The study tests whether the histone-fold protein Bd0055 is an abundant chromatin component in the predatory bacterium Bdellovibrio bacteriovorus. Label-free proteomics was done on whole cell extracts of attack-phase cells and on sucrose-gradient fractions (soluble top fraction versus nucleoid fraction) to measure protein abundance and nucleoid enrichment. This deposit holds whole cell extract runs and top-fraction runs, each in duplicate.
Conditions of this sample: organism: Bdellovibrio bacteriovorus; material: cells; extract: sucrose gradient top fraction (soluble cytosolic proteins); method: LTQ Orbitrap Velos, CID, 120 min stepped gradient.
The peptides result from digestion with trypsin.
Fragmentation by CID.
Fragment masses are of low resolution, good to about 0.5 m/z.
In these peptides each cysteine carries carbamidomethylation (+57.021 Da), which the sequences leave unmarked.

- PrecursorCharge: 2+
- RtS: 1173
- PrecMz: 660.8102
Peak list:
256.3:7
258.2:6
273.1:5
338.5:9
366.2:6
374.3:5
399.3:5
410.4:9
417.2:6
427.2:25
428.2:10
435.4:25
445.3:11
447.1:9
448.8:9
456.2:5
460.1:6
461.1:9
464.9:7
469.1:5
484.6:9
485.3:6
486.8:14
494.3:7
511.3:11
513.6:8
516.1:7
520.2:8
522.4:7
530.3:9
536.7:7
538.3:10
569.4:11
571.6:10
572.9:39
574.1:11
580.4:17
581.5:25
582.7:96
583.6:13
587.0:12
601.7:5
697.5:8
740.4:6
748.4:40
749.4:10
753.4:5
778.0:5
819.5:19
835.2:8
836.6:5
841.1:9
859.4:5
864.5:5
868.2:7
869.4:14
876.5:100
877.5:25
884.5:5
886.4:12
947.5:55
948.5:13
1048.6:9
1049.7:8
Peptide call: TGNTAGANAQSSNK, near certain, 99%
Molecular formula: C50H85N19O23
Calculated monoisotopic mass: 1319.6066 Da
Precursor error: -0.5 ppm
Bond coverage: 6 of 13
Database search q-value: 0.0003
Peak annotations: 256.3 (b3-NH3), 273.1 (b3), 374.3 (b4), 410.4 (y8++), 427.2 (b5-H2O), 435.4 (y4), 445.3 (b5), 485.3 (b6-NH3), 740.4 (b9-H2O), 748.4 (y7), 749.4 (y7 isotope), 819.5 (y8), 859.4 (y9-NH3), 869.4 (b10-NH3), 876.5 (y9), 877.5 (y9 isotope), 886.4 (b10), 947.5 (y10), 948.5 (y10 isotope), 1048.6 (y11)